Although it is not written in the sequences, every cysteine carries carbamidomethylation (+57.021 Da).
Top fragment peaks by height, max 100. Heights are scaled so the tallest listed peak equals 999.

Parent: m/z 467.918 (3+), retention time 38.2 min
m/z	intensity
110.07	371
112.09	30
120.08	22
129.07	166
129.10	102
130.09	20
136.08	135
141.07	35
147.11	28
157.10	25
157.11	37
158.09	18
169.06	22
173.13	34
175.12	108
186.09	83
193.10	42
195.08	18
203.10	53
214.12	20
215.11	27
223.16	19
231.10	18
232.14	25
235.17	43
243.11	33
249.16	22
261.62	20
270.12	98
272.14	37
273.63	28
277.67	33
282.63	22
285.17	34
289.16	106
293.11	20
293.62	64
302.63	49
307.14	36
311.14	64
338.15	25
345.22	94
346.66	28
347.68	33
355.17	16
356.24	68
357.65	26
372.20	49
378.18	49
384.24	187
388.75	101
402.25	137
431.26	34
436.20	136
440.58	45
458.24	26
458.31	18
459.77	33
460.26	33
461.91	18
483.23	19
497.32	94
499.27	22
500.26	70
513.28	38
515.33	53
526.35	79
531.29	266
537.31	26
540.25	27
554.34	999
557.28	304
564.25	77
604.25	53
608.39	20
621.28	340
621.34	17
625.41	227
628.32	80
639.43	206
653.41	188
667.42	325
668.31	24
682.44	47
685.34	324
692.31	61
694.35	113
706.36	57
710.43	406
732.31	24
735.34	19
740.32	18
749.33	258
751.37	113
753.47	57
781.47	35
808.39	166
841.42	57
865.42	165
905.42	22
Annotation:
  175.12 y1
  289.16 y2
  436.20 y3
  564.25 y4
  282.63 y4^2
  621.28 y5
  311.14 y5^2
  692.31 y6
  346.66 y6^2
  749.33 y7
  905.42 y9
  285.17 b2
  384.24 b3
  497.32 b4
  249.16 b4^2
  554.34 b5
  277.67 b5^2
  653.41 b6
  710.43 b7
  781.47 b8
  157.11 y1-18
  158.09 y1-17
  272.14 y2-17
  372.20 y3-64
  500.26 y4-64
  557.28 y5-64
  604.25 y5-17
  302.63 y5-17^2
  628.32 y6-64
  338.15 y6-17^2
  685.34 y7-64
  732.31 y7-17
  841.42 y9-64
  537.31 b5-17
  356.24 a3
  526.35 a5
  625.41 a6
  682.44 a7
  753.47 a8
  461.91 precursor-18^3
  129.07 internal GA
  129.10 internal GV-28
  157.10 internal GV
  186.09 internal GQ
  214.12 internal GVG
  112.09 R-17 immonium
Matches:
- RQVIGVGAGQM(ox)NR | 0.99
Elemental formula: C56H100N22O18S
Bond coverage: 11 of 12
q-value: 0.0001
Source protein: Bifunctional purine biosynthesis protein PurH (purH, A0A857DFQ9)
Location: 426-438
Taxon: Dehalobacter restrictus
Neutral mass: 1400.732 Da
Residues the ladder does not order: R1-Q2
Apparently also in the isolation window: KHETEDM(ox)GILGR, 3+, precursor 467.90. Ions: y2 232.14, y3 345.22, y4 458.31, y5 515.33, b6 740.32

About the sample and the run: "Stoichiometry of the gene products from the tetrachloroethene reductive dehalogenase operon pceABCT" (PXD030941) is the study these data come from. This sample is of Dehalobacter restrictus origin. Protein digestion was performed with trypsin. Instrument: Orbitrap Exploris 480, HCD.